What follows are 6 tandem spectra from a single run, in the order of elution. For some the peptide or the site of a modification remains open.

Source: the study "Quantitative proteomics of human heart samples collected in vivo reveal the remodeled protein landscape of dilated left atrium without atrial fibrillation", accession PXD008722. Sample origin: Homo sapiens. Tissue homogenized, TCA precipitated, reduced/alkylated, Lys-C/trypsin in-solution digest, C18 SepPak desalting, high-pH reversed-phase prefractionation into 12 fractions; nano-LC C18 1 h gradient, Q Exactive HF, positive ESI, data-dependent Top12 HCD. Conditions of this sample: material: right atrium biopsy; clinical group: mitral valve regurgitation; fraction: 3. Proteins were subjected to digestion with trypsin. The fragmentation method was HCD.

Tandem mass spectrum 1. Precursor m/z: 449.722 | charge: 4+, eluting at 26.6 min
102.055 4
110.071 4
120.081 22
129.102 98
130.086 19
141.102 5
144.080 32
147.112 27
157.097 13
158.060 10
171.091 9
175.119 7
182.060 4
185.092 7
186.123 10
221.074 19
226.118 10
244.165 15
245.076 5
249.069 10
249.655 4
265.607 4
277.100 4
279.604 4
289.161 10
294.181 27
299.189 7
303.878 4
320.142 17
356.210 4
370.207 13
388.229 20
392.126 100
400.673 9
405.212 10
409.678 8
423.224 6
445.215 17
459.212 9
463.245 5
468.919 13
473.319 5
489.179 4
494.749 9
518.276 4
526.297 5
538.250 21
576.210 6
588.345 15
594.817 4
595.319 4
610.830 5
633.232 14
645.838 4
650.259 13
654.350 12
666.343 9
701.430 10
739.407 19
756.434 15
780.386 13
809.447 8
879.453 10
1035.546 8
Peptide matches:
- M(ox)FD(-h2o)PSGKGVVNKDEFK, favoured, 80%
Assignments: 102.055 is Imm-E | 120.081 is Imm-F | 129.102 is y1-H2O | 130.086 is y1-NH3 | 147.112 is y1 | 157.097 is internal-GV | 185.092 is internal-PS | 186.123 is internal-GK | 245.076 is internal-DE | 277.100 is b2-H2O | 294.181 is y2 | 370.207 is internal-PSGK | 392.126 is b3 | 400.673 is b8-H2O 2+ | 405.212 is y3-H2O | 409.678 is b8 2+ | 423.224 is y3 | 445.215 is precursor-H2O 4+ | 459.212 is b9 2+ | 468.919 is y13 3+ | 489.179 is b4 | 518.276 is y9 2+ | 526.297 is internal-PSGKGV | 538.250 is y4 | 576.210 is b5 | 610.830 is y11 2+ | 633.232 is b6 | 645.838 is y12-NH3 2+ | 654.350 is y12 2+ | 666.343 is y5 | 780.386 is y6 | 879.453 is y7 | 1035.546 is y9

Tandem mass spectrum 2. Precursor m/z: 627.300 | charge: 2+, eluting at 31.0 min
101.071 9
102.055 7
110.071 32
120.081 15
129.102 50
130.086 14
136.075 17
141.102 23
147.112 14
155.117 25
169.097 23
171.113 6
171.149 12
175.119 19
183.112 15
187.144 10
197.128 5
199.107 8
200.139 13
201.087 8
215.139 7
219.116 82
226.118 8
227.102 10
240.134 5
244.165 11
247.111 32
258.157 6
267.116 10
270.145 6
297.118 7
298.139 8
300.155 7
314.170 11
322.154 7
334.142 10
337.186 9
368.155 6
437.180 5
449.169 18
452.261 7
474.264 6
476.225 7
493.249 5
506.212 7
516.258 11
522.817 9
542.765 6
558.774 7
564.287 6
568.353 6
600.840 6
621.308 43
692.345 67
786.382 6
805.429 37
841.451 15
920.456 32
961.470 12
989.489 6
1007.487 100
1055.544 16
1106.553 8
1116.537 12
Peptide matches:
- M(ox)VSDIAGAW(kyn)QR, probable, 90%
Modifications: oxidation on M1 and oxidation to kynurenine on W9 | Formula: C52H84N16O18S | Calculated monoisotopic mass: 1252.5870 Da | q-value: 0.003 | Organism: Homo sapiens | Order taken from the database: W9-Q10
Assignments: 101.071 is Imm-Q | 175.119 is y1 | 183.112 is b2-CH4SO | 219.116 is a2 | 247.111 is b2 | 270.145 is b3-CH4SO | 300.155 is internal-DIA | 334.142 is b3 | 449.169 is b4 | 476.225 is y3-NH3 | 493.249 is y3 | 564.287 is y4 | 621.308 is y5 | 692.345 is y6 | 805.429 is y7 | 920.456 is y8 | 1007.487 is y9 | 1106.553 is y10

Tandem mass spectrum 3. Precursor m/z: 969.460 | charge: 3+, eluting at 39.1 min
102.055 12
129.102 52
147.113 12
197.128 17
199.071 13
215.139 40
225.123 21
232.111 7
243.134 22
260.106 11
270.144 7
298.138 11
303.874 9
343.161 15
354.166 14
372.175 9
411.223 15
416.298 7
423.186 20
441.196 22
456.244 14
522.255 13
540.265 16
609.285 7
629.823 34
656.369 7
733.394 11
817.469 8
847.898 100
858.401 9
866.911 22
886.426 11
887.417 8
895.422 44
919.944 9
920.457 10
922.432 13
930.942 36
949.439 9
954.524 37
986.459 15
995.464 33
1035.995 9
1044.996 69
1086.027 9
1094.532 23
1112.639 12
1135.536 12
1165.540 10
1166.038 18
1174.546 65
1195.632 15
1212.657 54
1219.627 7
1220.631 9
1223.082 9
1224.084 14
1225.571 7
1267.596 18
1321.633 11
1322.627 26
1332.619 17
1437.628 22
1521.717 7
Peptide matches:
- ELESVC(cam)VVEAGPGTC(cam)TFDHRHLYTK isolated at M+1, secure, 99%
Modifications: carbamidomethylation on C6 and carbamidomethylation on C15 | Formula: C125H193N35O41S2 | Calculated monoisotopic mass: 2904.3535 Da | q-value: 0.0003 | Organism: Homo sapiens | Order taken from the database: E1-L2, P12-D18, R20-L22, Y23-T24
Assignments: 102.055 is a1 | 129.102 is y1-H2O | 147.113 is y1 | 215.139 is a2 | 225.123 is b2-H2O | 232.111 is internal-VC(cam)-CO | 243.134 is b2 | 260.106 is internal-VC(cam) | 354.166 is b3-H2O | 372.175 is b3 | 411.223 is y3 | 441.196 is b4-H2O | 540.265 is b5-H2O | 817.469 is y6 | 858.401 is y14-NH3 2+ | 866.911 is y14 2+ | 886.426 is y15-H2O 2+ | 895.422 is y15 2+ | 922.432 is y16-NH3 2+ | 930.942 is y16 2+ | 954.524 is y7 | 986.459 is y17-H2O 2+ | 995.464 is y17 2+ | 1035.995 is y18-H2O 2+ | 1044.996 is y18 2+ | 1086.027 is y19-NH3 2+ | 1094.532 is y19 2+ | 1165.540 is y20-H2O 2+ | 1166.038 is y20-NH3 2+ | 1174.546 is y20 2+ | 1224.084 is y21 2+ | 1267.596 is y22 2+

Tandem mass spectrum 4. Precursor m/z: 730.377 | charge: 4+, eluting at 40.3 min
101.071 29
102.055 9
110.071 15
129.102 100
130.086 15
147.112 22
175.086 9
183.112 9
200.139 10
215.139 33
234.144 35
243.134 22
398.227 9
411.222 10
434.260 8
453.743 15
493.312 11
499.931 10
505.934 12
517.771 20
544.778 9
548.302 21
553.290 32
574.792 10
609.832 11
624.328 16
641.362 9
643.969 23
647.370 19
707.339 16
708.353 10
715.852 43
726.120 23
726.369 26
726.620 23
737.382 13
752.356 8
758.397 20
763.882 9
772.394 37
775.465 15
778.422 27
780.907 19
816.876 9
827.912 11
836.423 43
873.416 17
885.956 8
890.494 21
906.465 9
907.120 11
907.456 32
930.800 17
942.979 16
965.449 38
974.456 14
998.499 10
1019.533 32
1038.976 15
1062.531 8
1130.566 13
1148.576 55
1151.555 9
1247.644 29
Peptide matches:
- KALQEAHQQALD(-h2o)DLQVEEDKVNSLSK, uncertain, 45%
- KALQEAHQQALDD(-h2o)LQVEEDKVNSLSK, uncertain, 45%
Organism: Homo sapiens
Assignments under the best match: 101.071 is Imm-Q | 102.055 is Imm-E | 110.071 is Imm-H | 129.102 is y1-H2O | 130.086 is y1-NH3 | 147.112 is y1 | 183.112 is b2-NH3 | 200.139 is b2 | 234.144 is y2 | 434.260 is y4 | 453.743 is b8 2+ | 517.771 is b9 2+ | 544.778 is b10-NH3 2+ | 548.302 is y5 | 553.290 is b10 2+ | 574.792 is y10 2+ | 609.832 is b11 2+ | 624.328 is y11 2+ | 641.362 is b6 | 647.370 is y6 | 707.339 is b13-NH3 2+ | 715.852 is b13 2+ | 726.120 is precursor-NH3 4+ | 726.369 is precursor-NH3 4+ isotope | 726.620 is precursor-NH3 4+ 2nd isotope | 763.882 is b14-NH3 2+ | 772.394 is b14 2+ | 775.465 is y7 | 778.422 is b7 | 827.912 is b15-NH3 2+ | 836.423 is b15 2+ | 885.956 is b16 2+ | 890.494 is y8 | 907.120 is y24 3+ | 907.456 is y16 2+ | 930.800 is y25 3+ | 942.979 is y17 2+ | 998.499 is y18-NH3 2+ | 1019.533 is y9 | 1062.531 is y19-NH3 2+ | 1130.566 is y10-H2O | 1148.576 is y10 | 1247.644 is y11

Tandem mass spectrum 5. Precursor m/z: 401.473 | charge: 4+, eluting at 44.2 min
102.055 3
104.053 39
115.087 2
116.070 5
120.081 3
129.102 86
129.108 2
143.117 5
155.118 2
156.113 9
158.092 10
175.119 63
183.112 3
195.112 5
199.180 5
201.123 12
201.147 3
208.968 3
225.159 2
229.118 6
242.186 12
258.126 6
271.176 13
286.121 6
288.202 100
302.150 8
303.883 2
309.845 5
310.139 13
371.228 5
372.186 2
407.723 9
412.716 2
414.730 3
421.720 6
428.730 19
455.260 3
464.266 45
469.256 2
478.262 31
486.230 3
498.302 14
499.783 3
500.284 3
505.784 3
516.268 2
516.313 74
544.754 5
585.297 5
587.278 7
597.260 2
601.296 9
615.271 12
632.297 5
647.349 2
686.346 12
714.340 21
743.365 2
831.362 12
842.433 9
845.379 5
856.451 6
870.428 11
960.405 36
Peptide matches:
- LKEAEREVMDLLR isolated at M+1, secure, 98%
Modifications: none | Formula: C68H120N20O22S | Calculated monoisotopic mass: 1600.8607 Da | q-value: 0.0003 | Organism: Homo sapiens | Order taken from the database: L1-K2, A4-E7
Assignments: 102.055 is Imm-E | 104.053 is Imm-M | 158.092 is y1-NH3 | 175.119 is y1 | 201.123 is internal-EV-CO | 201.147 is y3 2+ | 225.159 is b2-NH3 | 229.118 is internal-EV | 242.186 is b2 | 271.176 is y2-NH3 | 288.202 is y2 | 371.228 is b3 | 428.730 is b7 2+ | 469.256 is b8-H2O 2+ | 478.262 is b8 2+ | 486.230 is internal-EAER | 498.302 is y4-H2O | 516.313 is y4 | 601.296 is b10 2+ | 647.349 is y5 | 856.451 is b7

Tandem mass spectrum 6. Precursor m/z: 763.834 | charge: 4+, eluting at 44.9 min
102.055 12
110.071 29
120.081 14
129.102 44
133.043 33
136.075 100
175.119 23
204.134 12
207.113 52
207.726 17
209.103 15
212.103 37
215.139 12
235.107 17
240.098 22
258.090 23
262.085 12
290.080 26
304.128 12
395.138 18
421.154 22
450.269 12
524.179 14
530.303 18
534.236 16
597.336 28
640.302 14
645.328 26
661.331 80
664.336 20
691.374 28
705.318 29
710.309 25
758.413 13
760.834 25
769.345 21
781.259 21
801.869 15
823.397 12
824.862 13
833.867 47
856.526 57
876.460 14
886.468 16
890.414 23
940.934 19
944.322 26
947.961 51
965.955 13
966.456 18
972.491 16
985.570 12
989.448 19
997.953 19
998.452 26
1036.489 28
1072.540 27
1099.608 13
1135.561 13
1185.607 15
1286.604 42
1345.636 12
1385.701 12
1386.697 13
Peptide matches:
- AYC(cam)EPC(cam)YINTLEQC(cam)NVC(cam)SKPIM(ox)ER isolated at M+1, probable, 95%
Modifications: carbamidomethylation on C3, carbamidomethylation on C6, carbamidomethylation on C14, carbamidomethylation on C17 and oxidation on M22 | Formula: C126H199N35O43S5 | Calculated monoisotopic mass: 3050.3065 Da | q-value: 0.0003 | Organism: Homo sapiens | Order taken from the database: A1-Y2, P5-C6, C14-N15, S18-K19, P20-E23
Assignments: 102.055 is Imm-E | 133.043 is Imm-C(cam) | 136.075 is Imm-Y | 175.119 is y1 | 207.113 is a2 | 215.139 is internal-TL | 235.107 is b2 | 258.090 is internal-PC(cam) | 262.085 is internal-C(cam)E-CO | 290.080 is internal-C(cam)E | 395.138 is b3 | 421.154 is internal-PC(cam)Y | 524.179 is b4 | 534.236 is internal-PC(cam)YI | 597.336 is y5-CH4SO | 661.331 is y5 | 705.318 is y11 2+ | 760.834 is y12-NH3 2+ | 769.345 is y12 2+ | 781.259 is b6 | 801.869 is y13-CH4SO 2+ | 824.862 is y13-H2O 2+ | 833.867 is y13 2+ | 876.460 is y7 | 890.414 is y14 2+ | 940.934 is y15 2+ | 944.322 is b7 | 965.955 is y16-CH4SO 2+ | 966.456 is y16-CH4SO 2+ isotope | 972.491 is y8-CH4SO | 989.448 is y16-NH3 2+ | 997.953 is y16 2+ | 998.452 is y16 2+ isotope | 1036.489 is y8 | 1135.561 is y9 | 1185.607 is y10-CH4SO | 1345.636 is y11-CH4SO